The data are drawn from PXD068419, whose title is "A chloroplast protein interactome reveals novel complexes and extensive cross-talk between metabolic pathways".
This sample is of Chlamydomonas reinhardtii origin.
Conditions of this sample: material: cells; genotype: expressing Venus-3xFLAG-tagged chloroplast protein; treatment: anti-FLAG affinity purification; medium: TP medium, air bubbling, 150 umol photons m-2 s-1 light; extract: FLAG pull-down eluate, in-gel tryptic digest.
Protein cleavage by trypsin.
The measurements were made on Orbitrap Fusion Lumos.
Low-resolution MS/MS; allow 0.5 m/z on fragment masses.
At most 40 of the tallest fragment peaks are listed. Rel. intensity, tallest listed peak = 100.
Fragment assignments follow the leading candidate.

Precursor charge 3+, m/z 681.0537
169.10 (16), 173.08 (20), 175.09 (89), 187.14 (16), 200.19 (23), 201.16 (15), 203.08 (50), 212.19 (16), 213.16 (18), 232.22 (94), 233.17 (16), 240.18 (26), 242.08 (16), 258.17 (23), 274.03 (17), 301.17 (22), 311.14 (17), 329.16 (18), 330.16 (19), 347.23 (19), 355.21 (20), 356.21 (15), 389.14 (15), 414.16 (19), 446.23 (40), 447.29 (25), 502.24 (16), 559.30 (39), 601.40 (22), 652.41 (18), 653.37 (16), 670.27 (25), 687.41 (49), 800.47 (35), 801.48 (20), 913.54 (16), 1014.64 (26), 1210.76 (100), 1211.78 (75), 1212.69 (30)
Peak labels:
175.09: y(1) +R
232.22: y(2) +G
347.23: y(3) +D
446.23: y(4) +V
559.30: y(5) +I
687.41: y(6) +Q
800.47: y(7) +L
913.54: y(8) +I
1014.64: y(9) +T
1210.76: y(11) +PV
203.08: b(2) +AM
274.03: b(3) +A
329.16: y(3)-H2O
330.16: y(3)-NH3
414.16: b(5)-H2O
670.27: y(12)++ or y(6)-NH3
801.48: y(7) 13C
1211.78: y(11) 13C
Best match: AMATGVTAKPVTILQIVDGR (confidence 0.99)
Modifications: none; Molecular formula: C89H157N25O27S; Measured neutral mass: 2040.139 Da; Order not fixed by the main ion series: A1-M2, T4-K9, P10-V11